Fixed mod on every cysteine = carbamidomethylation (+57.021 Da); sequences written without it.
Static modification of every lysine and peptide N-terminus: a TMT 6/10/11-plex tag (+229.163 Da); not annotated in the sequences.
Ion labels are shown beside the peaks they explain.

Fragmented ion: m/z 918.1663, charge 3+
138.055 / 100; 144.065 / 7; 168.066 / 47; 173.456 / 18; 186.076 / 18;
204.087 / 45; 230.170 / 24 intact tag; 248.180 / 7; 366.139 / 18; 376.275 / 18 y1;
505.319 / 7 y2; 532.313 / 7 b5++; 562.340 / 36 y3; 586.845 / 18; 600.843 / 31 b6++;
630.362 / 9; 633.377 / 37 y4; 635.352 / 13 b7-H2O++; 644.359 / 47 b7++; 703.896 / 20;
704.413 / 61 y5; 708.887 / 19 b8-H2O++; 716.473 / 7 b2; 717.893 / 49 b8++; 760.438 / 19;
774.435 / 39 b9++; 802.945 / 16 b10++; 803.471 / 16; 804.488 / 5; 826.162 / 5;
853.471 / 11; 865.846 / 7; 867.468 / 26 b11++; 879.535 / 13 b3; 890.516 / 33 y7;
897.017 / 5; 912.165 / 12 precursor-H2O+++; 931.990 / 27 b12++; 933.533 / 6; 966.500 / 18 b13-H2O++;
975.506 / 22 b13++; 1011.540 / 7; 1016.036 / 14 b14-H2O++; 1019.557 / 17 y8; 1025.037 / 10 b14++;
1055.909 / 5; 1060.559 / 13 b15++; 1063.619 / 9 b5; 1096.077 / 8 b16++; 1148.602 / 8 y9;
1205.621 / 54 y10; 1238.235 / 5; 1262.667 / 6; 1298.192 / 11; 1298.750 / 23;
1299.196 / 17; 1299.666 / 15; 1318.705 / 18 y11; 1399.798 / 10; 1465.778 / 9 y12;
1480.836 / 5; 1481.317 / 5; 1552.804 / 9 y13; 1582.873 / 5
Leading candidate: EKYPSHSFIGEESVAAGEK
Match confidence: 85%
Next best: KEYPSHSFIGEESVAAGEK - 10%
The peaks leave doubt about the order of one residue pair.
Formula: C115[13C]12H197N26[15N]3O38
Monoisotopic mass: 2751.4688 Da
Mass error: +3.0 ppm
Intensity explained: 60%
Cleavages seen: 16 of 18
Protein match: Inositol monophosphatase 1 (IMPA1, P29218)
Protein positions: 60-78

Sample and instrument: The sample was obtained from Homo sapiens. The sample: material: sperm from semen; clinical group: normal. The peptides come from proteins digested with trypsin. Instrument: Orbitrap Fusion (fragmentation by HCD).